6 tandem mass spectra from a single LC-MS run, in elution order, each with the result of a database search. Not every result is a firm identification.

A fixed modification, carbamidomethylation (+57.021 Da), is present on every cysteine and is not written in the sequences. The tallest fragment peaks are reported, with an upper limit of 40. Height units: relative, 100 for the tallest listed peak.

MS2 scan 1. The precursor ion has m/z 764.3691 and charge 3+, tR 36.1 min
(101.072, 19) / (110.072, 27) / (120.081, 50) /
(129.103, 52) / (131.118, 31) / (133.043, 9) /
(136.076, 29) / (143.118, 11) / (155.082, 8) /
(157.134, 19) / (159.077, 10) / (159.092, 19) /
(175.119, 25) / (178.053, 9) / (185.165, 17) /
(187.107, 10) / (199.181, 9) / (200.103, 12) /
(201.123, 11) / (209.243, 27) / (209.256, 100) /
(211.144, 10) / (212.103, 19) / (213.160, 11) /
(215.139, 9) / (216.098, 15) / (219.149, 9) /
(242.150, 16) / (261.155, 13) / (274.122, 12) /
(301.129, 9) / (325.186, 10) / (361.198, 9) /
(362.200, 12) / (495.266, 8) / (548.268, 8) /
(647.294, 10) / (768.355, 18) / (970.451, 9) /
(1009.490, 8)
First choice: LCSETQLDHGVLAVGYGTEGGK
Match confidence: possible
Fragment matches:
101.072  immonium Q
110.072  immonium H
129.103  y1-H2O
133.043  immonium C(cam)
136.076  immonium Y
187.107  y2-NH3
261.155  y3
274.122  b2
548.268  y6
768.355  y8
1009.490  y20²⁺

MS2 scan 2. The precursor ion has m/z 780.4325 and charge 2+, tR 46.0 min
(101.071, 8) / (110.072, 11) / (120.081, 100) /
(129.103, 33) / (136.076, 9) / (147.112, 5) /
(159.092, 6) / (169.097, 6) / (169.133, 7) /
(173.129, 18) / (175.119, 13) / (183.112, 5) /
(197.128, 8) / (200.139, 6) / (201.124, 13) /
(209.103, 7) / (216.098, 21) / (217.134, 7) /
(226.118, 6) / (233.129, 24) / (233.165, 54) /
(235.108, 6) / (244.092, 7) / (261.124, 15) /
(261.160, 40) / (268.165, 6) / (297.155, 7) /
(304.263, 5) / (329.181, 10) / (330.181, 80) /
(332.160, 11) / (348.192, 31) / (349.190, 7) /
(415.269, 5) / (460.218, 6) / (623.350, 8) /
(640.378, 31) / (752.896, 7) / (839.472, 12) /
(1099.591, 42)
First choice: FLSIPYAQPPTGIR
Match confidence: probable
Fragment matches:
101.071  immonium Q
120.081  immonium F
136.076  immonium Y
173.129  int LS-CO
175.119  y1
183.112  int LS-H2O
201.124  int LS
226.118  int QP
233.129  int PY-CO
233.165  a2
235.108  int YA
261.124  int PY
261.160  b2
297.155  int AQP
330.181  b3-H2O
332.160  int PYA
348.192  b3
460.218  int PYAQ
623.350  y6-NH3
640.378  y6
839.472  y8
1099.591  y10

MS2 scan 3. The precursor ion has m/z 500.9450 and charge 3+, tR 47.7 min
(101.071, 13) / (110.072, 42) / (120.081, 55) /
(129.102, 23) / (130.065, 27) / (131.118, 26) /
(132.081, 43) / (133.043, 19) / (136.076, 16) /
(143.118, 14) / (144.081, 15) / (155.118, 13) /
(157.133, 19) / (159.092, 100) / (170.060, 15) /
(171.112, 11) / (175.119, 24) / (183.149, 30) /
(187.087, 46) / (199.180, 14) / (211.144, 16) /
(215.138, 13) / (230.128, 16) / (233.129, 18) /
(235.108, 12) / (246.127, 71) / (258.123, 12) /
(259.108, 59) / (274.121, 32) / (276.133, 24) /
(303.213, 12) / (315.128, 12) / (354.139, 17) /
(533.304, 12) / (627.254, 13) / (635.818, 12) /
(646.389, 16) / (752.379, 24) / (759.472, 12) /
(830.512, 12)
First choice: AWQDAVALLTEKR
Match confidence: probable
Fragment matches:
101.071  immonium Q
159.092  immonium W
175.119  y1
230.128  a2
258.123  b2
303.213  y2
315.128  int QDA
533.304  y4
646.389  y5
759.472  y6
830.512  y7

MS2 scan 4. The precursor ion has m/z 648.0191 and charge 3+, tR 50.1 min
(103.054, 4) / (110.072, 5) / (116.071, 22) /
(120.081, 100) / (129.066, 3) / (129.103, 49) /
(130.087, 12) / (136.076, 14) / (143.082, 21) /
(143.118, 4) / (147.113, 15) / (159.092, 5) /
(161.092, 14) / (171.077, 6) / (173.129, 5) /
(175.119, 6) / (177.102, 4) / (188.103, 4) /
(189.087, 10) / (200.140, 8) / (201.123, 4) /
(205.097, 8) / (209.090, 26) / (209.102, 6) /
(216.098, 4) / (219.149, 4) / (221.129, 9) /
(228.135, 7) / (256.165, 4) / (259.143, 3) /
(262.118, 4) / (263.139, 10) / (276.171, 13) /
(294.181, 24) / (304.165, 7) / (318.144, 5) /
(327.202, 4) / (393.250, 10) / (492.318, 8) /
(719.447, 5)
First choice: NTFGVFKSDNLNIVVFK
Match confidence: probable
Fragment matches:
120.081  immonium F
129.103  y1-H2O
130.087  y1-NH3
147.113  y1
188.103  a2
216.098  b2
276.171  y2-H2O
294.181  y2
304.165  int FGV
327.202  int NIV
393.250  y3
492.318  y4
719.447  y6

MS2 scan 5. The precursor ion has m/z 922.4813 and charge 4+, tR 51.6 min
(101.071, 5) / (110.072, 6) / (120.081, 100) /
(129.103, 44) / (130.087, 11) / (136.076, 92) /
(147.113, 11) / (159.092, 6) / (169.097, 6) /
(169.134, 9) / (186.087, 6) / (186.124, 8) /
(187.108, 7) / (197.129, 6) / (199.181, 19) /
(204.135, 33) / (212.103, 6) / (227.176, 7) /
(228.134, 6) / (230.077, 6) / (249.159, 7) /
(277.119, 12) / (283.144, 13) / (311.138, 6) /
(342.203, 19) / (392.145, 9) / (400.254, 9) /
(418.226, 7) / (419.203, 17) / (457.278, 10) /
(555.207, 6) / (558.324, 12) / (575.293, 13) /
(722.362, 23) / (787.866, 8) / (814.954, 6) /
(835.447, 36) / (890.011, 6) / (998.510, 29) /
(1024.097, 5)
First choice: not identified

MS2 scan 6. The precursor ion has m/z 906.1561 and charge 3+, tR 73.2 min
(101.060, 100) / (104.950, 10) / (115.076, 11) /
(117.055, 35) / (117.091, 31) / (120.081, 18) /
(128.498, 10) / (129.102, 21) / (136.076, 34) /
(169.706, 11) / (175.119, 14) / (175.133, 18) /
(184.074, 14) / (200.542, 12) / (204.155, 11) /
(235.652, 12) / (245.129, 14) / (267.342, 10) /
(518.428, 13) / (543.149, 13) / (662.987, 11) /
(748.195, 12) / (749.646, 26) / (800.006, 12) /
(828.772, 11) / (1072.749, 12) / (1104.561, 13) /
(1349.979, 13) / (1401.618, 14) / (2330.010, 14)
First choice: not identified

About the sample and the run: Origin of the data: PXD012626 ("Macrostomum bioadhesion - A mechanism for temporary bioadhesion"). Organism(s): Macrostomum lignano. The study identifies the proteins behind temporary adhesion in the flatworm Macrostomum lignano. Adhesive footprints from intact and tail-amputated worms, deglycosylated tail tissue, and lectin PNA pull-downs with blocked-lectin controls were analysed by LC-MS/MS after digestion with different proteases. The sample was digested using trypsin. The peptide ions were fragmented by HCD; the mass spectrometer was Q Exactive.